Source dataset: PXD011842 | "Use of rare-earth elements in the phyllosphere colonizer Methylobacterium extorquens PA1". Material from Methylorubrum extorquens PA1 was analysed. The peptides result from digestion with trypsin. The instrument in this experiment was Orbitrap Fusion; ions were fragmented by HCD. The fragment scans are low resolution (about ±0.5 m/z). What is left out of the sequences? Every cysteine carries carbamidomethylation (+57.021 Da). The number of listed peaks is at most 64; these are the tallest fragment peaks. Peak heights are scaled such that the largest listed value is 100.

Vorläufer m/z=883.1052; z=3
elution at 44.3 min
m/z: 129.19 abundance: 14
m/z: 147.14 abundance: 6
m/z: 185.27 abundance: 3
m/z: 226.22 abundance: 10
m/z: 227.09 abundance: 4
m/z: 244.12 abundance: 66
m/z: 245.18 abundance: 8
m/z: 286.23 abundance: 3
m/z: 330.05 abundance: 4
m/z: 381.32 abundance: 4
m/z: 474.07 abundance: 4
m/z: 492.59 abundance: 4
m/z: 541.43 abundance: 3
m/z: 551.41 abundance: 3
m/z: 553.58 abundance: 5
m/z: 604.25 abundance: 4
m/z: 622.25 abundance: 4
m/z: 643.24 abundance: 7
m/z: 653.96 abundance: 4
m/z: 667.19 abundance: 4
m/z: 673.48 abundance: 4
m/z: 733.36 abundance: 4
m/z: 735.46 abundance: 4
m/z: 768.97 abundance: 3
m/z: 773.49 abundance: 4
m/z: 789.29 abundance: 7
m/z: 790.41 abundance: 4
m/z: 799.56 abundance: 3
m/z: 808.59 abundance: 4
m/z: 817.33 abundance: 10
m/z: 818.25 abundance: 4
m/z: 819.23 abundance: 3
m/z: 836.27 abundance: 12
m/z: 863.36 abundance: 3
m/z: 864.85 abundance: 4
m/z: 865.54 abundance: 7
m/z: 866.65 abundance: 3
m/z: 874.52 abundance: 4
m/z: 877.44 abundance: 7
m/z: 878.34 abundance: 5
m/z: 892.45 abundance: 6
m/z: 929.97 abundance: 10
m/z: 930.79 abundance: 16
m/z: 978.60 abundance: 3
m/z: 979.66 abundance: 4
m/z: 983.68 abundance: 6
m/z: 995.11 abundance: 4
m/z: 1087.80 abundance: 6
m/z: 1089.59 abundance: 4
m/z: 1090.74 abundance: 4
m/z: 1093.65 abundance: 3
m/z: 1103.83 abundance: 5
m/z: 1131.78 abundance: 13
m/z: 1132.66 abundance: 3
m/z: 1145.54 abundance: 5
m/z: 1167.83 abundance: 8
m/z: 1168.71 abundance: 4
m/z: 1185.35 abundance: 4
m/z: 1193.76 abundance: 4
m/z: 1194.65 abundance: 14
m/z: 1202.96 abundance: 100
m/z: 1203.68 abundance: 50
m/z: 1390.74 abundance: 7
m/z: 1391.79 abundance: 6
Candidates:
  AAGNCWEPKPGFPEKIAGSKYDPK	very high
Molecular formula: C120H179N31O35S; Monoisotopic mass: 2646.2901 Da; Intensity explained: 49%
Marked peaks:
147.14 y1+
244.12 y2+
865.54 y8+
978.60 y9+
768.97 y14++
817.33 y15++
929.97 y17++
1087.80 y19++
1167.83 y20++
474.07 b5+
789.29 b7+
1202.96 b22++
129.19 y1-H2O+
226.22 y2-H2O+
1089.59 y10-NH3+
643.24 b6-NH3+
790.41 b7+ isotope
866.65 y8+ isotope